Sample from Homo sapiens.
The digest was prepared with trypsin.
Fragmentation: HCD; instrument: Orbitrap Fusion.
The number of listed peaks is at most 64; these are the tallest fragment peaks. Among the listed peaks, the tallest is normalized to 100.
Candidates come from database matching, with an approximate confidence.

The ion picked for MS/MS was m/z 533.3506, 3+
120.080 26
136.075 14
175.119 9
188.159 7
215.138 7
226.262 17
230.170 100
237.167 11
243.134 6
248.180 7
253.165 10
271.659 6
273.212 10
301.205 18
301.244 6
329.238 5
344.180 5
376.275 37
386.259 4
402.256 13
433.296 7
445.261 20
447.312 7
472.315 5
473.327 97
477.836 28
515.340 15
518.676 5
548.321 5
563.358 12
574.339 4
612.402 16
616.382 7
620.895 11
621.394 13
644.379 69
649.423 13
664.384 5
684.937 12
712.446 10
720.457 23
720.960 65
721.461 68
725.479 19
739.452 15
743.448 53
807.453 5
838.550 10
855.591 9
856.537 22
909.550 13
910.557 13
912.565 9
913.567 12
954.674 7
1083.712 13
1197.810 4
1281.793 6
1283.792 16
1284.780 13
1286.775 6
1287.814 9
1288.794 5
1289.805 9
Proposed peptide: (tmt)-ATLEVILRPK(tmt) (99%)
PTMs: a TMT 6/10/11-plex tag on the N-terminus and a TMT 6/10/11-plex tag on K10
Formula: C68[13C]8H134N16[15N]2O18
Calculated monoisotopic mass: 1597.0333 Da
Backbone bonds with an ion: 8 of 9
Fragment ions: 376.275 y1; 473.327 y2; 237.167 y2++; 855.591 y5; 954.674 y6; 477.836 y6++; 1083.712 y7; 649.423 y9++; 301.205 b1; 402.256 b2; 515.340 b3; 644.379 b4; 743.448 b5; 856.537 b6; 563.358 b8++; 612.402 y3-NH3; 725.479 y4-NH3; 273.212 a1; 616.382 a4; 215.138 internal TL; 243.134 internal LE; 344.180 internal TLE; 230.170 tag ion